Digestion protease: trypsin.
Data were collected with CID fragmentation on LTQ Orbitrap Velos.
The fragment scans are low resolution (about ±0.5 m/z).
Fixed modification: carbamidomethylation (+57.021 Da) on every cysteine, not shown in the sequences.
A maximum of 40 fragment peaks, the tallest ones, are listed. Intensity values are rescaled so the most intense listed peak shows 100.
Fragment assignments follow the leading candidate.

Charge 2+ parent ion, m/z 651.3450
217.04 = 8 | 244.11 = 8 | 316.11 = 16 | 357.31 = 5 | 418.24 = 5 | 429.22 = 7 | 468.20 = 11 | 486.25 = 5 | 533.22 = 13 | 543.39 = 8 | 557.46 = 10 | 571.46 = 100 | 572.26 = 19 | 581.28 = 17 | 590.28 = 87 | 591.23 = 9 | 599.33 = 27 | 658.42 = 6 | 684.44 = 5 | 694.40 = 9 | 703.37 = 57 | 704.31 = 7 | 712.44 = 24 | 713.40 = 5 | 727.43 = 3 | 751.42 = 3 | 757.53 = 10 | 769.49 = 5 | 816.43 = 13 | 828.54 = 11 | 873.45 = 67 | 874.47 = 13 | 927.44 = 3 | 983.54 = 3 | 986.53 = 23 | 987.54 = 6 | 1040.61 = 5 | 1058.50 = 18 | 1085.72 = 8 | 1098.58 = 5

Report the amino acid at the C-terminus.
Lysine (K).

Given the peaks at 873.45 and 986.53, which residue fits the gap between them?
Measured gap 113.08 versus residue mass 113.08: a match to leucine or isoleucine (L/I).

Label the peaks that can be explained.
418.24 y4, 533.22 y5, 590.28 y6, 703.37 y7, 816.43 y8, 873.45 y9, 986.53 y10, 1085.72 y11, 543.39 y11^2+, 217.04 b2, 316.11 b3, 429.22 b4, 486.25 b5, 599.33 b6, 712.44 b7, 769.49 b8, 983.54 b10, 1098.58 b11, 468.20 b5-18, 581.28 b6-18, 694.40 b7-18, 751.42 b8-18, 684.44 a7, 591.23 y6 isotope, 704.31 y7 isotope, 713.40 b7 isotope, 874.47 y9 isotope, 987.54 y10 isotope

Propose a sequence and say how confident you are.
1. SEVLGLIGDVDGK (prob. 90%)